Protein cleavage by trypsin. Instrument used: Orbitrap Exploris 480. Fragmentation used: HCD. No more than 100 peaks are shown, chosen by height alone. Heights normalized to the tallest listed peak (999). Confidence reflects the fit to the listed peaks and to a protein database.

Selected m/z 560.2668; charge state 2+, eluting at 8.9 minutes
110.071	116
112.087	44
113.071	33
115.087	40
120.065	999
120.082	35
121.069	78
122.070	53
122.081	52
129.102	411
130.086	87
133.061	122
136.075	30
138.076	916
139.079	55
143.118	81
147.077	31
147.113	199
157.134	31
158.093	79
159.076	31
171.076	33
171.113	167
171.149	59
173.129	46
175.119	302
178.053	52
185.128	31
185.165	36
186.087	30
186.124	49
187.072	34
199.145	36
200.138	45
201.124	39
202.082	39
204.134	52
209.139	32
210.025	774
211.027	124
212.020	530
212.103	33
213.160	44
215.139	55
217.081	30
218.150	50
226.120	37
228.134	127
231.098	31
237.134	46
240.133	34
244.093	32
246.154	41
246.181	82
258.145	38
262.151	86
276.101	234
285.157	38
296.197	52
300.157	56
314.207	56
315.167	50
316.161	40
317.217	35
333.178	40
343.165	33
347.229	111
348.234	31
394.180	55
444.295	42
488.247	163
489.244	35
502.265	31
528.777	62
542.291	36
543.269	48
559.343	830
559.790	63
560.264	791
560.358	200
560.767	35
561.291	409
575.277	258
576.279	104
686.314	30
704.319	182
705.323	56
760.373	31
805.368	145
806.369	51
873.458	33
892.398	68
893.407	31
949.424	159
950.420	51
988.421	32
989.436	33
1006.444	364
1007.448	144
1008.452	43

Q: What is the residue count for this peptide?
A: It has 11 residues.

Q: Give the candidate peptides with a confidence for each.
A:
1) LGGSTESPESR (almost certain, 99%)

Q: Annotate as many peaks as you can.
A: immonium R-NH3 at 112.087 | a2 at 143.118 | y1-NH3 at 158.093 | b2 at 171.113 | y1 at 175.119 | a3 at 200.138 | internal GGS at 202.082 | b3 at 228.134 | y2 at 262.151 | b4 at 315.167 | y7-H2O 2+ at 394.180 | y4 at 488.247 | prec 2+ at 560.264 | prec 2+ isotope at 560.767 | y5 at 575.277 | y5 isotope at 576.279 | y6-H2O at 686.314 | y6 at 704.319 | y6 isotope at 705.323 | y7 at 805.368 | y7 isotope at 806.369 | y8 at 892.398 | y8 isotope at 893.407 | y9 at 949.424 | y9 isotope at 950.420 | y10 at 1006.444 | y10 isotope at 1007.448 | y10 2nd isotope at 1008.452

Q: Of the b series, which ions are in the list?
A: b2, b3 and b4.

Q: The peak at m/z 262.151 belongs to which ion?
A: That's y2 at m/z 262.151, in other words the last 2 residues (SR), charge 1+.

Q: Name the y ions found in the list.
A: y1, y2, y4, y5, y6, y7, y8, y9 and y10.

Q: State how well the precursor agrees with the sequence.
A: The m/z calculates to 560.2675, so the error is -1.2 ppm.